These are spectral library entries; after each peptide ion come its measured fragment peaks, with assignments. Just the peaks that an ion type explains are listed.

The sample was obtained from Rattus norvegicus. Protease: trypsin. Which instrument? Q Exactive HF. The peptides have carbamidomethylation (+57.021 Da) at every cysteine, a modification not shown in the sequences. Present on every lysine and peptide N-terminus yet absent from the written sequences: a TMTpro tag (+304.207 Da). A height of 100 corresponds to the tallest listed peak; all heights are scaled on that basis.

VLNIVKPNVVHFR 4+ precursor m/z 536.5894
110.071 7 imm. H
175.119 7 y1
184.108 2 internal-PN-CO
200.139 2 internal-LN-CO
212.103 13 internal-PN
228.134 5 internal-LN
305.215 30 tag ion
311.172 7 internal-PNV
322.187 5 y2
376.288 6 a1
404.283 36 b1
442.220 6 y3-NH3
459.247 12 y3
517.367 26 b2
532.378 9 internal-VK
547.297 2 internal-PNVVH
558.315 18 y4
603.415 4 a3
631.410 100 b3
645.461 2 internal-IVK
657.384 11 y5
694.367 2 internal-PNVVHF
716.500 7 a4
744.494 40 b4
754.399 4 y6-NH3
771.426 21 y6
843.562 6 b5
851.453 10 y7-NH3
868.479 93 y7
1247.870 5 a6
1275.865 28 b6
1283.757 5 y8-NH3
1300.781 45 y8
1399.850 16 y9
1512.932 3 y10
How sure: very high

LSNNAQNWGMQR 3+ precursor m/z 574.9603
159.092 33 imm. W
175.119 44 y1
286.151 18 y2-NH3
305.214 55 tag ion
418.299 84 b1
491.240 66 y4
505.331 34 b2
619.374 100 b3
677.318 54 y5
716.389 14 b4-NH3
733.416 73 b4
774.336 22 y6-NH3
791.361 88 y6
804.454 37 b5
902.394 27 y7-NH3
919.420 59 y7
How sure: very high